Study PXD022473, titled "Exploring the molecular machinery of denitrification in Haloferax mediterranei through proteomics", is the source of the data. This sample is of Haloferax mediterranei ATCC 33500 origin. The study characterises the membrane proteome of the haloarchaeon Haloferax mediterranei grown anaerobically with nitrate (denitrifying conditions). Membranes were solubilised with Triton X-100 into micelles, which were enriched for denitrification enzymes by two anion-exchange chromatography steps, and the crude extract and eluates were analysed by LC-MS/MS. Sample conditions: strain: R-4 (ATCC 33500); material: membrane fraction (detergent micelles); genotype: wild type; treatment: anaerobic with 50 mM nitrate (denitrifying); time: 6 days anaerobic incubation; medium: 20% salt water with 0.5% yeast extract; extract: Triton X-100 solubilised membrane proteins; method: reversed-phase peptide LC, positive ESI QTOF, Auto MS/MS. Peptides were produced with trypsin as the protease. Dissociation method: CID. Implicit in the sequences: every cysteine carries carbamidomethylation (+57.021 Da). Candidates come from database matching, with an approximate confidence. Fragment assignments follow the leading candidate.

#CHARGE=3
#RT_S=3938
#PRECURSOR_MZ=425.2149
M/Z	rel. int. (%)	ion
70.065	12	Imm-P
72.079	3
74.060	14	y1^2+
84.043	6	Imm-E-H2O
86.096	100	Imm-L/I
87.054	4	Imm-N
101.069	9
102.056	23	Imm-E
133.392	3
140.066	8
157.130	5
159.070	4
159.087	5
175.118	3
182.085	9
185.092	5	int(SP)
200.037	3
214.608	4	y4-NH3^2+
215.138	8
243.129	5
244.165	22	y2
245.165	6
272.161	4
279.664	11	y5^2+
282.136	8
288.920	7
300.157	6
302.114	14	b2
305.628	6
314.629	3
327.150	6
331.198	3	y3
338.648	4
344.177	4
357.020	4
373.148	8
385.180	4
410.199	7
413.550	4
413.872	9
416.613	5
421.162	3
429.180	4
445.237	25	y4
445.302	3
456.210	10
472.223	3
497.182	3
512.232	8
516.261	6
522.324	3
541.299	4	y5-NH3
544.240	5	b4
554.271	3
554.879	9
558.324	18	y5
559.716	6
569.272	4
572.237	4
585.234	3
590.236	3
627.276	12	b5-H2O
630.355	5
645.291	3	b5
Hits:
1. WDIETAINSPK | strong
Modifications: none
Formula: C57H88N14O19
Theoretical neutral mass: 1272.6350 Da
Mass error: -9.5 ppm
Matched intensity: 54%
Cleavages seen: 8 of 10
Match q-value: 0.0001
From protein: Nitrous-oxide reductase (nosZ, I3R9L6)
Protein positions: 437-447
Taxon: Haloferax mediterranei
Precursor neutral mass: 1272.623 Da